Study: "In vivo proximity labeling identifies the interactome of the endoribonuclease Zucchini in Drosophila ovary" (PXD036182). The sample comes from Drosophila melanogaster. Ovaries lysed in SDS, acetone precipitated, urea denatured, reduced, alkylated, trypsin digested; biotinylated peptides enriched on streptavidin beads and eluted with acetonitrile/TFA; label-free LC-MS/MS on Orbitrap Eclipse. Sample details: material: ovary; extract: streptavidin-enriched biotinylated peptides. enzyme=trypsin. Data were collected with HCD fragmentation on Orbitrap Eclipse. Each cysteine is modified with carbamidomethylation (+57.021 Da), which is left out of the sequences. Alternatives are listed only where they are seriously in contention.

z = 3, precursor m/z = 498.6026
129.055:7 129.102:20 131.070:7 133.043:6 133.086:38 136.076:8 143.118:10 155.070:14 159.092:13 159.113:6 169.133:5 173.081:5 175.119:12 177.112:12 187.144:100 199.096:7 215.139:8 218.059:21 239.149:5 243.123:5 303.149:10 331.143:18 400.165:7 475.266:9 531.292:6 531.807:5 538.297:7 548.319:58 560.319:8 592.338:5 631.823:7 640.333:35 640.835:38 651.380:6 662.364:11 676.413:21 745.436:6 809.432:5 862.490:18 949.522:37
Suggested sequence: TICGISWKPLYR
Conf.: 0.99
Other contenders: none
Modifications: only the fixed ones | Elemental formula: C69H108N18O17S | Calculated mass: 1492.7861 Da | Precursor mass error: -0.1 ppm | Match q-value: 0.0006 | Protein match: Coatomer subunit alpha (alphaCOP, O77285) | Residues: 1177-1188 | Organism: Drosophila melanogaster | Termini: one end was not made by the enzyme
Fragment ions:
immonium C(cam)	133.04
immonium Y	136.08
immonium W	159.09
y(1)	175.12
a(2)	187.14
b(2)	215.14
internal-CG	218.06
internal-ICG	331.14
y(7)++	475.27
y(4)-NH3	531.29
y(8)++	531.81
y(4)	548.32
y(9)++	560.32
y(10)-NH3++	631.82
y(10)++	640.33
y(10)++ M+1	640.84
y(5)	676.41
y(6)	862.49
y(7)	949.52